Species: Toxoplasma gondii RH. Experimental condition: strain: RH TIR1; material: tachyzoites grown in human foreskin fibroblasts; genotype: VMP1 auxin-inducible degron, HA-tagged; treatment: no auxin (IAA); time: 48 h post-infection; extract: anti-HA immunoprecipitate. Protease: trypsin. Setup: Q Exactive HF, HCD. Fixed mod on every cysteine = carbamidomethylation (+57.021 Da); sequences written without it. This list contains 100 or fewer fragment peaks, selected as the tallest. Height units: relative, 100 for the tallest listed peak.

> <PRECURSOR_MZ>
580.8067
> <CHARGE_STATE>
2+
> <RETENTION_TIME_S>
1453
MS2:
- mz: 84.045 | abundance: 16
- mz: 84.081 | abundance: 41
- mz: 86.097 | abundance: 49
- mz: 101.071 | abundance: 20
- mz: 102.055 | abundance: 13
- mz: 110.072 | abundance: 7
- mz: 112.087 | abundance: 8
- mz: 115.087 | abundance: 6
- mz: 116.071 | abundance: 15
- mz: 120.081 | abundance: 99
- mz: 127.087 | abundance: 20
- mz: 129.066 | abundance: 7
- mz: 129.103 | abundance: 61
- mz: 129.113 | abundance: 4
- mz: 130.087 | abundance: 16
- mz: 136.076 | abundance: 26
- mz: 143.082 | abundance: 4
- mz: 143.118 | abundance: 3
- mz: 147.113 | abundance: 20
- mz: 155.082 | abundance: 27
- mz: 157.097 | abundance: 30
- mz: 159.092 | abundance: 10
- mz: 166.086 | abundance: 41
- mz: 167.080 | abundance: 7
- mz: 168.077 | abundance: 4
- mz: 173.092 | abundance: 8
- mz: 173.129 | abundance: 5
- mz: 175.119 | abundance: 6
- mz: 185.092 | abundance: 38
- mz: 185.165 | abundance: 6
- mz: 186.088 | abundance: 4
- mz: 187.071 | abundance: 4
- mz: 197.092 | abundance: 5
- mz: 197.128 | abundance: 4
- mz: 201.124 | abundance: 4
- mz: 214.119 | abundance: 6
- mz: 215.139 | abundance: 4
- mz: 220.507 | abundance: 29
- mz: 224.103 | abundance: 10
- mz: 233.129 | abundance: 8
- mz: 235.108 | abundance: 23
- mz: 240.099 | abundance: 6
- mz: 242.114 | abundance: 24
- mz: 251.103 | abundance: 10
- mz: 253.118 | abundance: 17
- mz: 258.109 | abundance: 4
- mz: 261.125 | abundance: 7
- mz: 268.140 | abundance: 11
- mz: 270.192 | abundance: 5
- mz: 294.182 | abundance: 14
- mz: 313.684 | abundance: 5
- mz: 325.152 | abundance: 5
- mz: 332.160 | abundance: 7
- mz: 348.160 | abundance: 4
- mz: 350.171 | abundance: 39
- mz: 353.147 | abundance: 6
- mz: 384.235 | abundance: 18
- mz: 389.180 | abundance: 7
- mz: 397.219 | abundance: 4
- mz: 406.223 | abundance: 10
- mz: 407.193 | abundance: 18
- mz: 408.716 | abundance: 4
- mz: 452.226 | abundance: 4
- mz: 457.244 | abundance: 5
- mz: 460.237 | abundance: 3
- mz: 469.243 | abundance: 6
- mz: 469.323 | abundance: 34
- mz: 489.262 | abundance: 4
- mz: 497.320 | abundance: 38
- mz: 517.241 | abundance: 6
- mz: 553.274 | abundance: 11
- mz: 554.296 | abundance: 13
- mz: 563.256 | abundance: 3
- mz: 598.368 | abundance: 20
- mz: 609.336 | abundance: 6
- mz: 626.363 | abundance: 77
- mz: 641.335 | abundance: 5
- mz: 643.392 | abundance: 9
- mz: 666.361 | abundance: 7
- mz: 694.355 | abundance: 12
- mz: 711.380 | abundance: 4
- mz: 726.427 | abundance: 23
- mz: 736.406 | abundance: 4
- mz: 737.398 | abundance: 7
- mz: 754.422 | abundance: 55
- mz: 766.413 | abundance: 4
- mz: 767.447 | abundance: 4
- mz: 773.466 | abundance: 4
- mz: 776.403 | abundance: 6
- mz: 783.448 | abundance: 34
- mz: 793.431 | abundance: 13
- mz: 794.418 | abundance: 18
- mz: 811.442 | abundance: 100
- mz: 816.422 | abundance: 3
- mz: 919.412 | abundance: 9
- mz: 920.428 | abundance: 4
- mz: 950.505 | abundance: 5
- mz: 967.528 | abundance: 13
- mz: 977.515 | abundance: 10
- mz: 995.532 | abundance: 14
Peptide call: RLNIEQGPSF - 0.99
Mods: none
Molecular formula: C51H81N15O16
Calculated mass: 1159.5986 Da
Explained intensity: 68%
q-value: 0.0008
Cleavage: one end was not made by the enzyme
Peaks accounted for:
b7: 811.44
immonium F: 120.08
b5: 626.36
b6: 754.42
immonium L/I: 86.10
y1: 166.09
y3: 350.17
b4: 497.32
internal-PS: 185.09
a4: 469.32
a7: 783.45
internal-PS-28: 157.10
internal-GP: 155.08
internal-GPS: 242.11
y2-18: 235.11
a6: 726.43
a5: 598.37
immonium Q: 101.07
internal-GP-28: 127.09
b3: 384.24
y4: 407.19
b7-17: 794.42
y2: 253.12
immonium E-18: 84.05
b9: 995.53
immonium E: 102.06
b7-18: 793.43
a9: 967.53
internal-GPS-18: 224.10
b7^2+: 406.22
b9-18: 977.52
immonium R-17: 112.09
b6-17: 737.40
internal-PS-18: 167.08
y4-18: 389.18
y3-18: 332.16
y5-18: 517.24
internal-EQ-18: 240.10
b5-17: 609.34
b5^2+: 313.68
b2: 270.19
b6-18: 736.41
internal-QG: 186.09
internal-EQ: 258.11
b7-18^2+: 397.22
b9-18^2+: 489.26
a1: 129.11